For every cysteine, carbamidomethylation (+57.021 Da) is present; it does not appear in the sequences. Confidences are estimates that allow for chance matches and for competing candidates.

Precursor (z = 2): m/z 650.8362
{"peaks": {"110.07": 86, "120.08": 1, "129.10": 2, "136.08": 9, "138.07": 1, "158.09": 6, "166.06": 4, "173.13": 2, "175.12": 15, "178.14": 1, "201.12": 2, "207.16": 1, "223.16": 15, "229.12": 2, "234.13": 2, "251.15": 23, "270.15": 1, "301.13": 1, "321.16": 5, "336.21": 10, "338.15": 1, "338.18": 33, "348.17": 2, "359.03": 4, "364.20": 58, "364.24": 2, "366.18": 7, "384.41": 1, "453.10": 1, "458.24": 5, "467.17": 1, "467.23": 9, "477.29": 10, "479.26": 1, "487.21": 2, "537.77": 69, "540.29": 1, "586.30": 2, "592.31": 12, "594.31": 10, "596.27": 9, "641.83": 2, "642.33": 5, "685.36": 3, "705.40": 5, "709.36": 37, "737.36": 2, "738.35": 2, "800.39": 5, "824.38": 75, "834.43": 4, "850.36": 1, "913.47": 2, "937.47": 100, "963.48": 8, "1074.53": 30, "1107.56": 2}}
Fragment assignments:
m/z 110.07: immonium H
m/z 136.08: immonium Y
m/z 158.09: y1-NH3
m/z 175.12: y1
m/z 201.12: int(LD-CO)
m/z 223.16: int(IH-CO)
m/z 229.12: int(LD)
m/z 251.15: int(IH)
m/z 321.16: y2-NH3
m/z 336.21: a3
m/z 338.18: y2
m/z 364.20: b3
m/z 366.18: int(HLD)
m/z 467.23: y3
m/z 477.29: b4
m/z 487.21: int(DLEE)
m/z 537.77: y8(2+)
m/z 592.31: b5
m/z 594.31: y9(2+)
m/z 596.27: y4
m/z 641.83: prec-H2O(2+)
m/z 705.40: b6
m/z 709.36: y5
m/z 824.38: y6
m/z 834.43: b7
m/z 937.47: y7
m/z 963.48: b8
m/z 1074.53: y8
Peptide matches: {"(ac)-AIHLDLEEYR": "very strong"}
Modified residues: acetylation on the N-terminus
Error: +9.2 ppm
Explained intensity: 91%
Bond coverage: 9 of 9
Source protein: Beta-Ala-His dipeptidase (CNDP1, Q96KN2)
Location: 312-321
Precursor neutral mass: 1299.658 Da

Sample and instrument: The sample was obtained from Homo sapiens. The sample was digested using trypsin. Fragmentation was carried out by HCD.